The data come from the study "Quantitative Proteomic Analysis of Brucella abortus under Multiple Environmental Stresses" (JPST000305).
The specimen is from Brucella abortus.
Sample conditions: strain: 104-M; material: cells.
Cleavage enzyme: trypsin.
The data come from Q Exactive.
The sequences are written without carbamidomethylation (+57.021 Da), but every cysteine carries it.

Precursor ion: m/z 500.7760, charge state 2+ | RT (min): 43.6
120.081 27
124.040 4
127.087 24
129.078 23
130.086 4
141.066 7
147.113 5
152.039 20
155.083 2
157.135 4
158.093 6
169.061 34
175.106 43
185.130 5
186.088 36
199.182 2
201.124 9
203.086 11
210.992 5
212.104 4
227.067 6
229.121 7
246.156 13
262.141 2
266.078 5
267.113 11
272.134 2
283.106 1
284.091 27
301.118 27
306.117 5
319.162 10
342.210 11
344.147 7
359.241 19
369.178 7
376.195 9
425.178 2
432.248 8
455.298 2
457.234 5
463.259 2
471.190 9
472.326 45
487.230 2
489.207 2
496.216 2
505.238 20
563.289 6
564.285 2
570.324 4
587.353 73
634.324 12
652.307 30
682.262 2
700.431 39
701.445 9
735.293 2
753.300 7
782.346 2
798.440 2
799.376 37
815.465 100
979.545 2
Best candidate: GQDIDILAR
Confidence in the match: 99%
Also possible: -
Molecular formula: C42H73N13O15 | Calculated monoisotopic mass: 999.5349 Da | Precursor mass error: +2.5 ppm | Explained intensity: 52% | Cleavages seen: 6 of 8 | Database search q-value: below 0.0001 | Organism: Brucella abortus | Precursor neutral mass: 999.537 Da
Assigned peaks:
120.081 27 ?
124.040 4 ?
127.087 24 ?
129.078 23 ?
130.086 4 ?
141.066 7 ?
147.113 5 ?
152.039 20 ?
155.083 2 ?
157.135 4 int(LA-CO)
158.093 6 a2
169.061 34 b2-NH3
175.106 43 ?
185.130 5 int(LA)
186.088 36 b2
199.182 2 ?
201.124 9 ?
203.086 11 ?
210.992 5 ?
212.104 4 ?
227.067 6 ?
229.121 7 ?
246.156 13 y2
262.141 2 ?
266.078 5 ?
267.113 11 ?
272.134 2 ?
283.106 1 b3-H2O
284.091 27 b3-NH3
301.118 27 b3
306.117 5 ?
319.162 10 ?
342.210 11 ?
344.147 7 int(DID)
359.241 19 y3
369.178 7 ?
376.195 9 ?
425.178 2 ?
432.248 8 ?
455.298 2 y4-NH3
457.234 5 int(DIDI)
463.259 2 y8-H2O++
471.190 9 ?
472.326 45 y4
487.230 2 ?
489.207 2 ?
496.216 2 ?
505.238 20 ?
563.289 6 ?
564.285 2 ?
570.324 4 y5-NH3
587.353 73 y5
634.324 12 ?
652.307 30 ?
682.262 2 ?
700.431 39 y6
701.445 9 ?
735.293 2 ?
753.300 7 ?
782.346 2 ?
798.440 2 y7-NH3
799.376 37 ?
815.465 100 y7
979.545 2 ?
Likely co-fragmented peptide: AMFFESNR/2 at m/z 501.23, with b2 203.086, y3 376.195, y4 505.238, y5 652.307, y6 799.376